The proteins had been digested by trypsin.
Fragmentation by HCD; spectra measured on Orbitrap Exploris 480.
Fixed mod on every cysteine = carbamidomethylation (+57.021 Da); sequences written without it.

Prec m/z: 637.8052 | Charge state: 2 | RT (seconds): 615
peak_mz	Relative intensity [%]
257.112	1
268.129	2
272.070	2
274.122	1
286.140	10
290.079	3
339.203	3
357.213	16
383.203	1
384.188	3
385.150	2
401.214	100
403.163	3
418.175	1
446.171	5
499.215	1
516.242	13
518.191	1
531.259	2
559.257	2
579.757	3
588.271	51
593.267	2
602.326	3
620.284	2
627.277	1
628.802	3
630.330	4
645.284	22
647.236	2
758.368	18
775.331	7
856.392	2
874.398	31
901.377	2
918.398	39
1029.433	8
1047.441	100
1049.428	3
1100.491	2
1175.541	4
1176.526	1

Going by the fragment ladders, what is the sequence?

The precursor m/z of 637.8052 at charge 2+ translates to a neutral mass of 1273.596 Da.

From the C-terminus, the y series, with water plus one proton (19.018) as its origin:
y(n) 401.214: +382.196 = unidentified residues
y(n) 516.242: +115.028 = D
y(n) 645.284: +129.042 = E
y(n) 758.368: +113.084 = L/I
y(n) 918.398: +160.030 = C(+57.02)
y(n) 1047.441: +129.043 = E
y(n) 1175.541: +128.100 = K
Last y ion to MH+: 99.06 = V

b ions read from the N-terminal end; the starting point is a proton (1.007):
b(n) 357.213: +356.206 = unidentified residues
b(n) 630.330: +273.117 = a gap that may be C(+57.02) + L/I, or S + W (this step gives no order)
b(n) 874.398: +244.068 = a gap that may be D + E (this step gives no order)
b(n) 1100.491: +226.093 = a gap that may be E + P (this step gives no order)
End of the b ladder to MH+ - H2O: 156.10 = R

From these steps alone: VKECLED[226.093 Da]R. Any L could be I.

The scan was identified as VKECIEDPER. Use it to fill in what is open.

PE weighs 226.095, for the gap of 226.093.
Its calculated mass is 1273.597 Da, and the precursor gives 1273.596.

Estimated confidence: 0.99
Ions assigned: 272.07 (int(EC-18)); 274.12 (int(CI)); 290.08 (int(EC)); 339.20 (b3-18); 357.21 (b3); 383.20 (y3-18); 384.19 (y3-17); 401.21 (y3); 403.16 (int(ECI)); 418.18 (int(KEC)); 499.22 (y4-17); 516.24 (y4); 518.19 (int(CIED)); 531.26 (int(KECI)); 579.76 (y9-17^2+); 588.27 (y9^2+); 627.28 (y5-18); 628.80 (p-18^2+); 630.33 (b5); 645.28 (y5); 758.37 (y6); 856.39 (b7-18); 874.40 (b7); 901.38 (y7-17); 918.40 (y7); 1029.43 (y8-18); 1047.44 (y8); 1100.49 (b9); 1175.54 (y9)